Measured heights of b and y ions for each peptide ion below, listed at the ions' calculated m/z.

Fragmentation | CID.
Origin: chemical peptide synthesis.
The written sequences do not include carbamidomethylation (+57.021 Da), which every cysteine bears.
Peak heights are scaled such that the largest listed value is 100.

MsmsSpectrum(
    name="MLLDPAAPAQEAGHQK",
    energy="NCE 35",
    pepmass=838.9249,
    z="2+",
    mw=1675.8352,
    peaks=[(245.132, 3, "b2"), (275.171, 1, "y2"), (358.216, 2, "b3"), (412.230, 2, "y3"), (469.252, 4, "y4"), (473.243, 18, "b4"), (483.244, 4, "y9 2+"), (518.762, 4, "y10 2+"), (540.289, 6, "y5"), (554.281, 2, "y11 2+"), (570.296, 1, "b5"), (602.807, 94, "y12 2+"), (641.333, 7, "b6"), (660.321, 16, "y13 2+"), (669.331, 5, "y6"), (712.370, 44, "b7"), (716.863, 14, "y14 2+"), (765.872, 3, "b15 2+"), (773.405, 4, "y15 2+"), (797.390, 5, "y7"), (809.423, 1, "b8"), (868.427, 2, "y8"), (880.460, 1, "b9"), (965.480, 100, "y9"), (1008.518, 2, "b10"), (1036.517, 18, "y10"), (1107.554, 6, "y11"), (1137.561, 3, "b11"), (1204.607, 82, "y12"), (1208.598, 2, "b12"), (1265.620, 1, "b13"), (1319.634, 9, "y13"), (1402.678, 5, "b14"), (1432.718, 1, "y14"), (1530.737, 1, "b15")]
)

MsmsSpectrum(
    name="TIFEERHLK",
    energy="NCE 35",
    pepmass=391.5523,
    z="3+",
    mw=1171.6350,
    peaks=[(130.602, 1, "y2 2+"), (147.113, 1, "y1"), (199.132, 1, "y3 2+"), (215.139, 43, "b2"), (260.197, 1, "y2"), (277.182, 3, "y4 2+"), (341.703, 20, "y5 2+"), (362.207, 1, "b3"), (397.256, 1, "y3"), (406.225, 5, "y6 2+"), (457.230, 1, "b7 2+"), (479.759, 100, "y7 2+"), (491.250, 2, "b4"), (513.772, 3, "b8 2+"), (536.301, 23, "y8 2+"), (553.357, 1, "y4"), (620.293, 1, "b5"), (682.399, 1, "y5"), (776.394, 1, "b6"), (811.442, 1, "y6"), (913.453, 1, "b7")]
)

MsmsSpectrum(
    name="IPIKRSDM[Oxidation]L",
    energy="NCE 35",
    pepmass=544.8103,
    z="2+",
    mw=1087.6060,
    peaks=[(211.144, 3, "b2"), (279.137, 5, "y2"), (319.152, 1, "y5 2+"), (324.228, 1, "b3"), (383.200, 1, "y6 2+"), (394.164, 1, "y3"), (405.745, 3, "b7 2+"), (439.742, 5, "y7 2+"), (452.323, 1, "b4"), (479.263, 12, "b8 2+"), (481.196, 1, "y4"), (488.268, 100, "y8 2+"), (608.424, 1, "b5"), (637.297, 4, "y5"), (695.456, 1, "b6"), (765.392, 6, "y6"), (810.483, 9, "b7"), (878.476, 7, "y7"), (957.519, 1, "b8"), (975.529, 3, "y8")]
)